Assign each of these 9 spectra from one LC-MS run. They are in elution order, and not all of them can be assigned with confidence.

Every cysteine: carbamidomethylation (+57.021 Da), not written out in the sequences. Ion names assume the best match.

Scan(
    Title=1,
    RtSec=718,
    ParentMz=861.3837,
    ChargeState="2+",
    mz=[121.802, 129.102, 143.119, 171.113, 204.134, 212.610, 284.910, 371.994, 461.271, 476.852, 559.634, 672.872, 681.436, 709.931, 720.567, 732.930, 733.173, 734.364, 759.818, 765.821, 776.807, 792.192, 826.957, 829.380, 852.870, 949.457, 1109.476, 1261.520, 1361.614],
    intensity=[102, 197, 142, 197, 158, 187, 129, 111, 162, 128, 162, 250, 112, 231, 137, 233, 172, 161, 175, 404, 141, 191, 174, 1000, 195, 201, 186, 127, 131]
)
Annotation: {"y(2) +GK": 204.13, "y(4) +KE": 461.27, "y(9)": 949.46, "y(10) +C": 1109.48, "b(2) +GI": 171.11, "b(14)++": 759.82, "y(1)-H2O": 129.10, "a(2)": 143.12, "parent-CH4SO++": 829.38, "parent-NH3++": 852.87}
Candidate sequences:
- GIASM[Oxidation]HCSANTDKEGK, good, 90%
Molecular formula: C67H112N22O27S2
Explained intensity: 44%
Bonds covered: 5 of 15
Measured neutral mass: 1720.753 Da
Residues the ladder does not order: G1-I2, A3-H6, S8-D12, K13-E14, G15-K16

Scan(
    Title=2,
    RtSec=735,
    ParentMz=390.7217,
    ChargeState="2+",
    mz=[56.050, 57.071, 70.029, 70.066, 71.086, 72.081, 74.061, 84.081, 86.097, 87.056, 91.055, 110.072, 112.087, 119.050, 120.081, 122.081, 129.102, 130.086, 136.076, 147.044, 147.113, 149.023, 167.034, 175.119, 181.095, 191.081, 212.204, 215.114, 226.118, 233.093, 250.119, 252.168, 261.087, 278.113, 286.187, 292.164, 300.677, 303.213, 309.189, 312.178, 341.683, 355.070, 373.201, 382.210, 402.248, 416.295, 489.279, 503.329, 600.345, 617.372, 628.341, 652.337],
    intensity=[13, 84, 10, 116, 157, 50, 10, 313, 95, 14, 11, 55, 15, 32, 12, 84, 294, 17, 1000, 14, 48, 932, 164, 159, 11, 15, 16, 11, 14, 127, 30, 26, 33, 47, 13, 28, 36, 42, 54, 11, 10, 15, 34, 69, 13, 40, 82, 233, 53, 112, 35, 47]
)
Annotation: {"y(1) +R": 175.12, "y(4) +AVG": 402.25, "y(5) +S": 489.28, "y(6) +Y": 652.34, "b(2) +KY": 292.16, "y(2)-NH3": 215.11, "parent-NH3++": 382.21, "V immonium": 72.08, "K-NH3 immonium": 84.08, "R-NH3 immonium": 112.09, "Y immonium": 136.08}
Candidate sequences:
- KYSAVGR, fair, 65%
- another sequence or form, speculative, 35%
Measured neutral mass: 779.429 Da

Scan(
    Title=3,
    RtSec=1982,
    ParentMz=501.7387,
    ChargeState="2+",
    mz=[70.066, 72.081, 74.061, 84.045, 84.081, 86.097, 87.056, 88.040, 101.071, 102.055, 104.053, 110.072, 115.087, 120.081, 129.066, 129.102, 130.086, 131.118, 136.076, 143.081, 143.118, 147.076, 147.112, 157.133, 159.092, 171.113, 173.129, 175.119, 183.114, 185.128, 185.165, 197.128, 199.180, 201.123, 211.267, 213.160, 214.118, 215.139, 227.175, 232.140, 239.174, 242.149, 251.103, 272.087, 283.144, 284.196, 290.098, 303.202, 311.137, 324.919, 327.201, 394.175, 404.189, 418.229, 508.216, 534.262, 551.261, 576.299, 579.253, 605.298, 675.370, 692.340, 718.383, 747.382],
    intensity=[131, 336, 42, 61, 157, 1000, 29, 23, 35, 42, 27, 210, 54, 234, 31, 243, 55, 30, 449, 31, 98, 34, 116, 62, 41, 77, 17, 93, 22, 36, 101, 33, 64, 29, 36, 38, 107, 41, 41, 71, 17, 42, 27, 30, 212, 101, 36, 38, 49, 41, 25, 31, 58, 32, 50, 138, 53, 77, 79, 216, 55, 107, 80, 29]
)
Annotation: {"y(1) +K": 147.11, "y(3) +CS": 394.18, "y(4) +N": 508.22, "y(5) +A": 579.25, "y(6) +L": 692.34, "b(2) +YF": 311.14, "y(1)-H2O": 129.10, "y(1)-NH3": 130.09, "a(2)": 283.14, "K-NH3 immonium": 84.08, "L/I immonium": 86.10, "N immonium": 87.06, "F immonium": 120.08, "Y immonium": 136.08}
Candidate sequences:
- YFLANCSK, fair, 80%
- another sequence or form, speculative, 20%
Measured neutral mass: 1001.463 Da

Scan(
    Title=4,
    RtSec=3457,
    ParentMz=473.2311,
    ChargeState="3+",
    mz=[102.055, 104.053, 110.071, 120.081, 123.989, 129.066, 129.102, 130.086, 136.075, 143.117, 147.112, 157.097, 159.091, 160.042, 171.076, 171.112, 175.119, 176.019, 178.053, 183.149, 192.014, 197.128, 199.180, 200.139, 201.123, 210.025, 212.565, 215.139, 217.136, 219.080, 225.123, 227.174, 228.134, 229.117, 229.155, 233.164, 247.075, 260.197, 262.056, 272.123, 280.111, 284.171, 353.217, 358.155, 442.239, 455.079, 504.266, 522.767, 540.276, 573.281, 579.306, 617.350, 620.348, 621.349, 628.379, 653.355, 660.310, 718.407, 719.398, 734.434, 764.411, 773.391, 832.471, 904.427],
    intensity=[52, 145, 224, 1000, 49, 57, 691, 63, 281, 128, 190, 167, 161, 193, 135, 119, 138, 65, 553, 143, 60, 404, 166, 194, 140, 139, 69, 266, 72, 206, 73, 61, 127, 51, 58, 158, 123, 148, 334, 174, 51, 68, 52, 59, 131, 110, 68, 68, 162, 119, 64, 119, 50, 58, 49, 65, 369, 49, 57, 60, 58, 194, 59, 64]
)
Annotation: {"y(1) +K": 147.11, "y(2) +H": 284.17, "y(4) +SA": 442.24, "y(5) +M": 573.28, "y(6) +S": 660.31, "y(7) +L": 773.39, "y(8) +M": 904.43, "y(1)-H2O": 129.10, "y(1)-NH3": 130.09, "b(2)-H2O": 225.12, "a(1)": 102.06, "a(2)": 215.14, "GVD internal": 272.12, "M immonium": 104.05, "H immonium": 110.07}
Candidate sequences:
- ELGVDMLSMSAHK, firm, 99%
Molecular formula: C59H100N16O20S2
Explained intensity: 29%
Bonds covered: 7 of 12
Measured neutral mass: 1416.671 Da
Residues the ladder does not order: E1-D5, S10-A11

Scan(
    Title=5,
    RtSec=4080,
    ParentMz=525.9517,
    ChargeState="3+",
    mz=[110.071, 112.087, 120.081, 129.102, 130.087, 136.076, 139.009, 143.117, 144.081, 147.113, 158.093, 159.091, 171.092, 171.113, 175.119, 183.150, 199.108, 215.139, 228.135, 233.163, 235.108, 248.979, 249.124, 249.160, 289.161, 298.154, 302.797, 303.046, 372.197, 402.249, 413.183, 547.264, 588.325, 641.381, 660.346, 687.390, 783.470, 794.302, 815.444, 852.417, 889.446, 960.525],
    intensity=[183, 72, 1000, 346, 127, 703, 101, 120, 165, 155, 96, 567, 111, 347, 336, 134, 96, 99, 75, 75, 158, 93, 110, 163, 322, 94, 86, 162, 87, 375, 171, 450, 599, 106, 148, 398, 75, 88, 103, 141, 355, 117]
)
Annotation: {"y(1) +R": 175.12, "y(3) +GG": 289.16, "y(4) +L": 402.25, "y(5) +W": 588.33, "y(6) +V": 687.39, "y(7) +Q": 815.44, "b(4)": 547.26, "b(5) +I": 660.35, "b(7) +TQ": 889.45, "y(1)-NH3": 158.09, "b(2)-NH3++": 144.08, "b(6)-H2O++": 372.20, "LG-CO internal": 143.12, "LG internal": 171.11, "IT internal": 215.14, "NI internal": 228.14, "R-NH3 immonium": 112.09, "F immonium": 120.08, "W immonium": 159.09}
Candidate sequences:
- RFENITQVWLGGR, firm, 99%
Molecular formula: C71H110N22O19
Explained intensity: 61%
Bonds covered: 8 of 12
Measured neutral mass: 1574.833 Da
Residues the ladder does not order: R1-N4

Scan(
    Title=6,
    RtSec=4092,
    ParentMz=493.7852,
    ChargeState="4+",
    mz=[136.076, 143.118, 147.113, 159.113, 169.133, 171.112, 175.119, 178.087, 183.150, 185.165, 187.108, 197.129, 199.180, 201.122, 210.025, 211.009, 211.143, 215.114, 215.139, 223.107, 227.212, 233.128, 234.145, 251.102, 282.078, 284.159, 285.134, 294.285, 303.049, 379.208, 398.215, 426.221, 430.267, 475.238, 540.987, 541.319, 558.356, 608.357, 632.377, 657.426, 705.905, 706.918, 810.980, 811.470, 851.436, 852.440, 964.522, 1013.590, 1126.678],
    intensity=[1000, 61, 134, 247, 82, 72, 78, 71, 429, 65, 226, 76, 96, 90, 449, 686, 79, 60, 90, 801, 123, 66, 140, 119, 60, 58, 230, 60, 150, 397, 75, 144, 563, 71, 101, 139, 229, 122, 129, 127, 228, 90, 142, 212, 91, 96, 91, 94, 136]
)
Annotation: -
Candidate sequences: not identified
Measured neutral mass: 1971.112 Da

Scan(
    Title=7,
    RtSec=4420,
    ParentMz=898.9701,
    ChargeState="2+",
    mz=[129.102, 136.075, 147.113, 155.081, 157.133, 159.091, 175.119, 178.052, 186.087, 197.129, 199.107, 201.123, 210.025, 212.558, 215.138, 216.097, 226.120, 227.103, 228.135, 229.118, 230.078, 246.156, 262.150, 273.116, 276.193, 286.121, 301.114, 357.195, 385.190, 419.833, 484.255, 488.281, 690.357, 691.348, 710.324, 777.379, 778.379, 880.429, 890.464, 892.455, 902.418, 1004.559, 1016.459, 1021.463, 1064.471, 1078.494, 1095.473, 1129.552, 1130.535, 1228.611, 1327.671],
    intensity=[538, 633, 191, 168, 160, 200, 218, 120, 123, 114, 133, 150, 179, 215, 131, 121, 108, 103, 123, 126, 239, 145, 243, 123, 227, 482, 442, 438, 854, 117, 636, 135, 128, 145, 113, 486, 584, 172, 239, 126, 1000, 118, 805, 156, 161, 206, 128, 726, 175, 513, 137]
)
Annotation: {"y(1) +R": 175.12, "y(2) +A": 246.16, "y(4) +IE": 488.28, "y(8)": 902.42, "y(9) +N": 1016.46, "y(10) +I": 1129.55, "y(11) +V": 1228.61, "y(12) +V": 1327.67, "a(2)": 157.13, "PGM internal": 286.12, "PGMV internal": 385.19, "PGMVV internal": 484.26}
Candidate sequences:
- AIPGMVVINPSDDIEAR, good, 90%
Molecular formula: C77H129N21O26S
Explained intensity: 41%
Bonds covered: 8 of 16
Measured neutral mass: 1795.926 Da
Residues the ladder does not order: A1-M5, P10-D13, I14-E15

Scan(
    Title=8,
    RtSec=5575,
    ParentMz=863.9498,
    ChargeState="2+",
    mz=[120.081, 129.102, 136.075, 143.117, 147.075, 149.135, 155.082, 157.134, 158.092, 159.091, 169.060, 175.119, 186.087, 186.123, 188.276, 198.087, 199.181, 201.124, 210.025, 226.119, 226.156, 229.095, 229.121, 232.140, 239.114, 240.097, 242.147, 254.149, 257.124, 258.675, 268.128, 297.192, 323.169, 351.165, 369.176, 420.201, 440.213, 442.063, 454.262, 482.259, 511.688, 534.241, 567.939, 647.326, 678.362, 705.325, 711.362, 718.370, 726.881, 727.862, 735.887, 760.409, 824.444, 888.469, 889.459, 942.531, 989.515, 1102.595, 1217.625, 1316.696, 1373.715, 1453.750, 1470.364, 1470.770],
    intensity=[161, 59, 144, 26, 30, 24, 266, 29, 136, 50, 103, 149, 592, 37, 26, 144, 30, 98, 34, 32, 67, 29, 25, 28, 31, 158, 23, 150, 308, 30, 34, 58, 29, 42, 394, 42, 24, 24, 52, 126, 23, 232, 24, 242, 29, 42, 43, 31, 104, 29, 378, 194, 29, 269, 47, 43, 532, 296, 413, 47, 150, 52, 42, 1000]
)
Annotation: -
Candidate sequences: no peptide assigned
Measured neutral mass: 1725.885 Da

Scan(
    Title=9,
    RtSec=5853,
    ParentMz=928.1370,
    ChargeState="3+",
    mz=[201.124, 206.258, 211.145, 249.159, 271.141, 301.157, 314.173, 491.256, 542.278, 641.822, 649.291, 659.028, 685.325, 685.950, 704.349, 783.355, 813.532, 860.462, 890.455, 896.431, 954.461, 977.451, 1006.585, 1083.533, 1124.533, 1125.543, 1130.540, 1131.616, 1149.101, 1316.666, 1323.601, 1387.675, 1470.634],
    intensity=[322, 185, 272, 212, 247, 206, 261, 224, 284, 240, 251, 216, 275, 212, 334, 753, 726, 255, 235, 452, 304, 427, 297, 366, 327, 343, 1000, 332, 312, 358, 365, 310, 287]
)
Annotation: {"y(7)": 783.36, "y(8) +L": 896.43, "y(10) +FS": 1130.54, "y(13) +ASV": 1387.68, "b(6)": 685.33, "b(10)": 1083.53, "b(10)++": 542.28, "b(12)++ +AQ": 641.82, "AAQ internal": 271.14}
Candidate sequences:
- EANKQNEVVAAQLASVFSLSAEDFSK, good, 90%
Molecular formula: C121H192N32O43
Explained intensity: 35%
Bonds covered: 7 of 25
Measured neutral mass: 2781.389 Da
Residues the ladder does not order: E1-N6, E7-A10, A11-Q12, A14-V16, F17-S18, S20-K26

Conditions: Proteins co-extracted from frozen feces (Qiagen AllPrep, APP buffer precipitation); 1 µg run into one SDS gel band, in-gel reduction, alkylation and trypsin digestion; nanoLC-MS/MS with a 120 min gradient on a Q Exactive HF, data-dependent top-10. Experimental condition: organism: human gut metagenome; material: feces; clinical group: healthy; extract: protein fraction from sequential DNA/RNA/protein extraction, in-gel tryptic digest. Protease used: trypsin. The mass spectrometer used for acquisition was Q Exactive HF.